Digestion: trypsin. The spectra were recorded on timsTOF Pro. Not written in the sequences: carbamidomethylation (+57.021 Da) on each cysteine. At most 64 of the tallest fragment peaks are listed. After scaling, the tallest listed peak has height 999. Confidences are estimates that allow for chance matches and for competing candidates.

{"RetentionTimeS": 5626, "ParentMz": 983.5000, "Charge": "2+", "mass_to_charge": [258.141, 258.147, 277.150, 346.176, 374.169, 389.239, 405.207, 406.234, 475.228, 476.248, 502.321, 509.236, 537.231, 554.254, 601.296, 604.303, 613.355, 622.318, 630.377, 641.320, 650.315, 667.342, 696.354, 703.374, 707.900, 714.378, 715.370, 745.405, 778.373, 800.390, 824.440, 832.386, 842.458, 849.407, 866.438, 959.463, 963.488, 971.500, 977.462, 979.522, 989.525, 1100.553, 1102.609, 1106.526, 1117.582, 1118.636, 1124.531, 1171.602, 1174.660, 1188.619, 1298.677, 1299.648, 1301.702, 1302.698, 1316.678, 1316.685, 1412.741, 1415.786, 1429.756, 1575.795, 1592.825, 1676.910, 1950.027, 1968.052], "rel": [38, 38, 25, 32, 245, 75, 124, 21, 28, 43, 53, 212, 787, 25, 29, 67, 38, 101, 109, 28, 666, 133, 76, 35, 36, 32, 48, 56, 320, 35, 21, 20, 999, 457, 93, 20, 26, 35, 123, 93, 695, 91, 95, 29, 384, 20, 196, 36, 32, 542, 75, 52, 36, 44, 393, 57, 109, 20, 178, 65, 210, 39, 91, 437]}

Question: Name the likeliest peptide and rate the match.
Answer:
- [Gln->pyro-Glu]-QYVYLQAQFPDQLLEK (almost certain)

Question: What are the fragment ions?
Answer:
* 258.141 = y2-H2O
* 346.176 = a3
* 374.169 = b3
* 389.239 = y3
* 475.228 = internal QAQF
* 476.248 = internal YLQA
* 502.321 = y4
* 509.236 = a4
* 537.231 = b4
* 613.355 = y5-NH3
* 622.318 = a5
* 630.377 = y5
* 650.315 = b5
* 696.354 = internal PDQLLE
* 745.405 = y6
* 778.373 = b6
* 824.440 = y7-H2O
* 832.386 = b7-NH3
* 842.458 = y7
* 849.407 = b7
* 959.463 = b8-H2O
* 977.462 = b8
* 989.525 = y8
* 1100.553 = y9-NH3
* 1106.526 = b9-H2O
* 1117.582 = y9
* 1124.531 = b9
* 1171.602 = y10-NH3
* 1188.619 = y10
* 1298.677 = y11-H2O
* 1299.648 = y11-NH3
* 1316.685 = y11
* 1412.741 = y12-NH3
* 1429.756 = y12
* 1575.795 = y13-NH3
* 1592.825 = y13

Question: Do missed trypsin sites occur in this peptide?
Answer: No missed sites.

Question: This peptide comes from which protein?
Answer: Uncharacterized protein (A0A8C9XGN0, Sander lucioperca), residues 105 to 120; number of other genes with the same peptide: 8.